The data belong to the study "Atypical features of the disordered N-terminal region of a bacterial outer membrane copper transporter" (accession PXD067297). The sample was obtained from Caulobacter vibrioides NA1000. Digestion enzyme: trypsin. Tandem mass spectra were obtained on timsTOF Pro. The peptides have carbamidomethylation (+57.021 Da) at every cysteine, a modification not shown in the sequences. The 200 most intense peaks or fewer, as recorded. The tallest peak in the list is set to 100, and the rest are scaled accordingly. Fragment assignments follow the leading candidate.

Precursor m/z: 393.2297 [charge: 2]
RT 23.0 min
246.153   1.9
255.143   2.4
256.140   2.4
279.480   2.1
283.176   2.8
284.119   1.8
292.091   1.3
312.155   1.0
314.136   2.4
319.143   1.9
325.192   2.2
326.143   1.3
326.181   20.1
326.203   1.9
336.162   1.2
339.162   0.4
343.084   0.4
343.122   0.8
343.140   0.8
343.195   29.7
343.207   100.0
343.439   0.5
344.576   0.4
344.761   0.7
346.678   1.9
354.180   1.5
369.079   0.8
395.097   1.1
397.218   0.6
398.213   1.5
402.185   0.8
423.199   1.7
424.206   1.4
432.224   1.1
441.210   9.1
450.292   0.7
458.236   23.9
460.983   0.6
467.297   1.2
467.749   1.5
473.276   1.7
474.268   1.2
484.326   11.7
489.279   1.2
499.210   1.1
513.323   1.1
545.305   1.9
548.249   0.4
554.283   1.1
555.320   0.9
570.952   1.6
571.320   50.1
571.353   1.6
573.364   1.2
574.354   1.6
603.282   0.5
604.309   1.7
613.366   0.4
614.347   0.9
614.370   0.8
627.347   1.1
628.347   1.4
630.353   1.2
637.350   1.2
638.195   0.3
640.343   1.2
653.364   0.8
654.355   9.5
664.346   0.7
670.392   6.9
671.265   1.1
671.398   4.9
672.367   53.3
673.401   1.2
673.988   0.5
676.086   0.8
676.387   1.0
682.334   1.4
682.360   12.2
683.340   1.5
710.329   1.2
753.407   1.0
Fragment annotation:
m/z 246.153: y2
m/z 326.181: y3-NH3
m/z 343.207: y3
m/z 441.210: y4-NH3
m/z 458.236: y4
m/z 554.283: y5-NH3
m/z 571.320: y5
m/z 654.355: y6-H2O
m/z 672.367: y6
Top hit: LTLDPAR
Probability: 0.99
Modified residues: none | Elemental formula: C34H60N10O11 | Precursor mass error: +0.7 ppm | Cleavages seen: 5 of 6 | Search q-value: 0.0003 | From protein: Two-component response regulator chvI (chvI, A0A0H3C437) | Location: 143-149 | Organism: Caulobacter vibrioides | Stretches of unproven order: A6-R7